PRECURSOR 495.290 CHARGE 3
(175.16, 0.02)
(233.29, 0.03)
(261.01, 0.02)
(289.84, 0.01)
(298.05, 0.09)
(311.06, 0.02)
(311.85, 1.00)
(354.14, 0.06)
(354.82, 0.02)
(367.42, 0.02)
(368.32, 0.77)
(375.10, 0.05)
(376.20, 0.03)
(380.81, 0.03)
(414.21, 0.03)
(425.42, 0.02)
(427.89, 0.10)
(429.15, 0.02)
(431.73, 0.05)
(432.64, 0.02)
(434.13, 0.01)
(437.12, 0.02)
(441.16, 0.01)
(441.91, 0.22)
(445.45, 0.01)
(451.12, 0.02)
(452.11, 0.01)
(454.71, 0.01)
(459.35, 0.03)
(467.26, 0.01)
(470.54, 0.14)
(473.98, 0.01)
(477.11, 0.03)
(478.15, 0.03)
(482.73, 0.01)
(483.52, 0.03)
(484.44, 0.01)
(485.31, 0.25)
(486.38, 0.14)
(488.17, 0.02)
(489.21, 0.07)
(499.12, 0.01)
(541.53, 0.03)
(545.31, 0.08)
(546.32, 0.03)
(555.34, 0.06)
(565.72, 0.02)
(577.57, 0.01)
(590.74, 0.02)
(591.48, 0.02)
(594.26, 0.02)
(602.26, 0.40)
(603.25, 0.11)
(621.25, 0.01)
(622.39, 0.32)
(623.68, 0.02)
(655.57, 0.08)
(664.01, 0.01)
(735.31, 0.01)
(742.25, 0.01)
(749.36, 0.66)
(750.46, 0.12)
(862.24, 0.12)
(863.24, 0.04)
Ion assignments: 175.16 = y1; 545.31 = y5; 602.26 = y6; 749.36 = y7; 431.73 = y8 2+; 414.21 = b2; 485.31 = b3; 622.39 = b4; 311.85 = b4 2+; 368.32 = b5 2+; 441.91 = b6 2+; 470.54 = b7 2+; 555.34 = b9 2+; 655.57 = b11 2+; 603.25 = y6 isotope; 750.46 = y7 isotope
Likeliest peptide: [+229.1629]-AIAHLFGGIAER
Certainty: 0.99
Modifications: a TMT 6/10/11-plex tag on the N-terminus
Theoretical neutral mass: 1482.8510 Da
Explained intensity: 75%
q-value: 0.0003
Protein: Kinesin-like protein KIF21B (KIF21B, O75037)
Position in protein: 116-127
Residues whose order the peaks leave open: A1-I2, G8-I9, A10-E11

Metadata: Species of origin: Homo sapiens. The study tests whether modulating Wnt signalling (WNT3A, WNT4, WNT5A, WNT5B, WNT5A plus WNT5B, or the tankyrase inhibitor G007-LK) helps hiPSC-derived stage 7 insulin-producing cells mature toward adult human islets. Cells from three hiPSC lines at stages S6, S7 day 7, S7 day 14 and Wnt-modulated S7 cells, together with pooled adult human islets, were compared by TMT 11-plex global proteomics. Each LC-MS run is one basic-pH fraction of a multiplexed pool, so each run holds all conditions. Proteolysis was carried out with trypsin. Spectra from Orbitrap Fusion, fragmentation method CID. Fragment masses are of low resolution, good to about 0.5 m/z.